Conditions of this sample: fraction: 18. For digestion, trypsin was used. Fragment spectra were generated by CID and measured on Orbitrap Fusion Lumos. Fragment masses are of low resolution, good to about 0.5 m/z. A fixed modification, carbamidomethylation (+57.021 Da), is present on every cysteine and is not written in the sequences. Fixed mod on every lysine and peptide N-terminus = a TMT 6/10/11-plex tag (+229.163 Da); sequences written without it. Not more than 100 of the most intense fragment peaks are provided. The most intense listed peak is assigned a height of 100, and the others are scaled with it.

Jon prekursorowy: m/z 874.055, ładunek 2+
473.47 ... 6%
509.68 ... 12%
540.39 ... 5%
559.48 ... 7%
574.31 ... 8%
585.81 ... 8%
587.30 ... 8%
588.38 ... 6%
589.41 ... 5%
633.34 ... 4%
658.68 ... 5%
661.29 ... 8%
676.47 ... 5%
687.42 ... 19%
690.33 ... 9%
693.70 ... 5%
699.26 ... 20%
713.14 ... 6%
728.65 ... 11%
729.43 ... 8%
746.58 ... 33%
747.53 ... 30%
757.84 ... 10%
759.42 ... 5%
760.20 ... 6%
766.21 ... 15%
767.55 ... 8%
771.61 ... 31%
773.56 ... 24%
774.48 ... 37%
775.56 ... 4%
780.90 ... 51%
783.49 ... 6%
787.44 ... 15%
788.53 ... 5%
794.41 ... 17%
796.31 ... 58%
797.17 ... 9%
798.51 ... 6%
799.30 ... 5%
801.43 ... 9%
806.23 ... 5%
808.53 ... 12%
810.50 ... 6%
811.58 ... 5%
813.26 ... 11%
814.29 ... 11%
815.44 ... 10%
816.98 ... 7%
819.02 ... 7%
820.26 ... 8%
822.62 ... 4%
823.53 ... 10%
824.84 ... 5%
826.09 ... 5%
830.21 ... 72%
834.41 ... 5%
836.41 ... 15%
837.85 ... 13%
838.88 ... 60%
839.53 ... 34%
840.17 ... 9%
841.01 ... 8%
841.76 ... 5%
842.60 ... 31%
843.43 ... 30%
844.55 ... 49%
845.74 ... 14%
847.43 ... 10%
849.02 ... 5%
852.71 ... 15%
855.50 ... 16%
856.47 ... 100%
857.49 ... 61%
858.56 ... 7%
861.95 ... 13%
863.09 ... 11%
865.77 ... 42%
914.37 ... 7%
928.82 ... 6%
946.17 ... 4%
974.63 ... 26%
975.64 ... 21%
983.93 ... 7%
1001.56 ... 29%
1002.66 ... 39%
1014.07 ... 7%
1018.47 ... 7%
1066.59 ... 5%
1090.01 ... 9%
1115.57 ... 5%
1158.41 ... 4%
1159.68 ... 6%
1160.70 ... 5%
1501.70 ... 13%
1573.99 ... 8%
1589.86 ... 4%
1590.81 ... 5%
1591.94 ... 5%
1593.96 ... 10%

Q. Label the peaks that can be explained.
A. {"633.34": "y3", "746.58": "y4", "974.63": "y6", "587.30": "b1", "658.68": "b2", "773.56": "b3", "1001.56": "b5", "559.48": "a1"}

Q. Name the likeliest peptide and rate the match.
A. KADIDLTKR (confidence 99%)

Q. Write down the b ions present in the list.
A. b1, b2, b3 and b5.